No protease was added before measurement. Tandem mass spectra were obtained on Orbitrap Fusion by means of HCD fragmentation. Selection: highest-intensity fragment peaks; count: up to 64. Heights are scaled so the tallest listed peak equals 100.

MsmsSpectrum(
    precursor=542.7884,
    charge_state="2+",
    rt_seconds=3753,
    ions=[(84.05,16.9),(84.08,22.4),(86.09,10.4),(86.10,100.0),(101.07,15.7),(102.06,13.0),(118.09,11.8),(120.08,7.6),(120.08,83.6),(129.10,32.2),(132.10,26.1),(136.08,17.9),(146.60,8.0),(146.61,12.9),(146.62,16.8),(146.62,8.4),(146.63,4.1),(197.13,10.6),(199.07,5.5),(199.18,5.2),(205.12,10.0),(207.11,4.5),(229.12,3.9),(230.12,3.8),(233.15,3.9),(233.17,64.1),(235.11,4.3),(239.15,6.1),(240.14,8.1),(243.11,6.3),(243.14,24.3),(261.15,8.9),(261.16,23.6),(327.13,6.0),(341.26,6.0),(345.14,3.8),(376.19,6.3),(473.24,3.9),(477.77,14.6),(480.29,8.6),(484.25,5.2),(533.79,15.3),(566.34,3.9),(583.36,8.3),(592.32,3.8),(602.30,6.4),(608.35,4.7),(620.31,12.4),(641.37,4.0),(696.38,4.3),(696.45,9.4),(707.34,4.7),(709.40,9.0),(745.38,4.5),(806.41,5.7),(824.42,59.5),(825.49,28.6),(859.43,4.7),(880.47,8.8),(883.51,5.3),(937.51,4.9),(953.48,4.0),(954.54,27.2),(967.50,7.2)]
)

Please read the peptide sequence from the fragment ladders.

The precursor appears at m/z 542.7884 with charge 2+; its neutral mass is 1083.562 Da.

y ladder (C-terminus first), start = water + proton (19.018):
y1 118.09: +99.07 = V
y2 205.12: +87.03 = S
y4 480.29: +275.17 = perhaps F + K (order unknown)
y5 608.35: +128.06 = Q
y6 709.40: +101.05 = T
y7 824.42: +115.02 = D
y8 937.51: +113.09 = L/I
Difference between MH+ and the last y ion: 147.06 = F

The b-ion series, read from the N-terminus, with a start of 1.007 (one proton):
b2 261.16: +260.15 = perhaps F + L/I (order unknown)
b3 376.19: +115.03 = D
b? 880.47: +504.28 = residues left unassigned
b? 967.50: +87.03 = S
From the last b ion up to MH+ less water: 99.06 = V

From these steps alone: FLDTQ{275.17}SV. Any L could be I.

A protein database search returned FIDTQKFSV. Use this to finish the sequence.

KF accounts for the 275.17 gap (calc. 275.163).
The whole peptide comes to 1083.560 Da, against 1083.562 measured.

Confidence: confident
Peak assignments: 84.05 = imm. Q-17, 84.08 = imm. K-17, 86.10 = imm. L/I, 101.07 = imm. Q, 118.09 = y1, 120.08 = imm. F, 205.12 = y2, 207.11 = FS-28 internal, 229.12 = ID internal, 230.12 = TQ internal, 233.17 = a2, 235.11 = FS internal, 261.16 = b2, 327.13 = DTQ-18 internal, 345.14 = DTQ internal, 376.19 = b3, 473.24 = DTQK internal, 480.29 = y4, 484.25 = b8^2+, 533.79 = p-18^2+, 608.35 = y5, 709.40 = y6, 806.41 = y7-18, 824.42 = y7, 880.47 = b7, 937.51 = y8, 967.50 = b8
Another precursor seems to contribute: KVLNQLEEL (2+, m/z 543.31): 132.10 = y1, 261.15 = y2, 341.26 = b3, 583.36 = b5, 696.45 = b6, 745.38 = y6, 825.49 = b7, 954.54 = b8